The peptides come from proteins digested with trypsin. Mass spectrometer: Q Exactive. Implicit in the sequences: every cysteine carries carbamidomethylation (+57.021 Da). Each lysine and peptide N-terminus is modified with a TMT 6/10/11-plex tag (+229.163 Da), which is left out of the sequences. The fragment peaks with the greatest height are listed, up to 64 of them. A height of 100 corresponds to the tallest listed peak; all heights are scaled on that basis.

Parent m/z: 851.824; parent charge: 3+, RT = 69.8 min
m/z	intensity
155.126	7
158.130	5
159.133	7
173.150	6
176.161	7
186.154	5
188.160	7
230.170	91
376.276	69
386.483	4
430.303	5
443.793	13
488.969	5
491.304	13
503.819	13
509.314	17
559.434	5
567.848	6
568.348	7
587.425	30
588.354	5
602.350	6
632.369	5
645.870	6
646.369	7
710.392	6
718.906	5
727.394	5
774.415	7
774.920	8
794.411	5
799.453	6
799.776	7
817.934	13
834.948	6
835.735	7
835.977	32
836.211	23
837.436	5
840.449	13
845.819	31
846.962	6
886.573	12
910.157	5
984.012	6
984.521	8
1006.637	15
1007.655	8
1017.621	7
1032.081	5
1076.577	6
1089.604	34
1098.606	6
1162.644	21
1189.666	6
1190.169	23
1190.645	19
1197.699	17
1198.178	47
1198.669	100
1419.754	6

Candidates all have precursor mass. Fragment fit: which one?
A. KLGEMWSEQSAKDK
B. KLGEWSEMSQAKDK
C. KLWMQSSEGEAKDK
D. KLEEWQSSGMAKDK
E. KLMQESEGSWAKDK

A - KLGEMWSEQSAKDK. The matched b and y ions number 20 for A, 12 for B, 10 for C, 7 for D and 8 for E.

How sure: 0.99
Fragment matches: tag ion at 230.170; y1 at 376.276; b13^2 at 1089.604; prec-H2O^3 at 845.819; b1 at 587.425; b5^2 at 509.314; y5 at 1006.637; y2 at 491.304; y5^2 at 503.819; b4^2 at 443.793; b10^2 at 817.934; b4 at 886.573; y13^2 iso1 at 984.521; b9^2 iso1 at 774.920; b7^2 iso1 at 646.369; b9^2 at 774.415; y6^2 iso1 at 568.348; b5 at 1017.621; b8 at 1419.754; b6^2 at 602.350; b8^2 at 710.392; b7^2 at 645.870; y13^2 at 984.012; y6^2 at 567.848; b12^2 at 1032.081; y7^2 at 632.369; a1 at 559.434